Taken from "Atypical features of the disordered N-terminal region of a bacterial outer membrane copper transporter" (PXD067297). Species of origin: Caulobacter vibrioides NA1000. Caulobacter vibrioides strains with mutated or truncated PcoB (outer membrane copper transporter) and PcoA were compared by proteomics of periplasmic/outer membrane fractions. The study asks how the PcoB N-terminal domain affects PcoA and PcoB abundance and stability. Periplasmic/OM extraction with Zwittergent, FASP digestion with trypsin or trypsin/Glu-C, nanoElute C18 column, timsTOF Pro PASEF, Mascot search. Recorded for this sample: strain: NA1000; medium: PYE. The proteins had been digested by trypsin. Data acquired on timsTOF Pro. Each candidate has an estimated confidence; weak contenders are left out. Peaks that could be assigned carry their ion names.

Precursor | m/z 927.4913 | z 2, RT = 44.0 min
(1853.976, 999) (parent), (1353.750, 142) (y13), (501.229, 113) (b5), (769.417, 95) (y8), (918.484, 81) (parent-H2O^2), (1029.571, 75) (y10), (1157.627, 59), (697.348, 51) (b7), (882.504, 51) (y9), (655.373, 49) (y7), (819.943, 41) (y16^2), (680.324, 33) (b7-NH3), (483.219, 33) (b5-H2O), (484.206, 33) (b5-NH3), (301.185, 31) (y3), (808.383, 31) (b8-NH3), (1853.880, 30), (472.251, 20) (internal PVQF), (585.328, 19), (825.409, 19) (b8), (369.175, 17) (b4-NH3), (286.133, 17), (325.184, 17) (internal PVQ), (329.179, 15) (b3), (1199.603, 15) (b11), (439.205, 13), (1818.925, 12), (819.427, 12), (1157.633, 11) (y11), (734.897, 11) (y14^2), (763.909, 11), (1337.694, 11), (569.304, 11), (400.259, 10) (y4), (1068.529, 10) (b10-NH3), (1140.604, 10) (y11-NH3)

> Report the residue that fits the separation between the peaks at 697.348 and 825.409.
Peak-to-peak difference 128.061; matches glutamine (Q), residue mass 128.059.

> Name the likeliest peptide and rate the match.
QSLGDPVQFINPSAVGPK [very high, 99%]

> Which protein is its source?
Protein-export membrane protein SecF (secF, A0A0H3C9F6), residues 122 to 139.

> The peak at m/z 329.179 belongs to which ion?
mz=329.179; ion=b3; description=the first 3 residues (QSL), charge 1+

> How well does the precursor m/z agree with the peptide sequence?
With a calculated m/z of 927.4914, the error comes to -0.1 ppm.

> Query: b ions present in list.
b3, b5, b7, b8 and b11.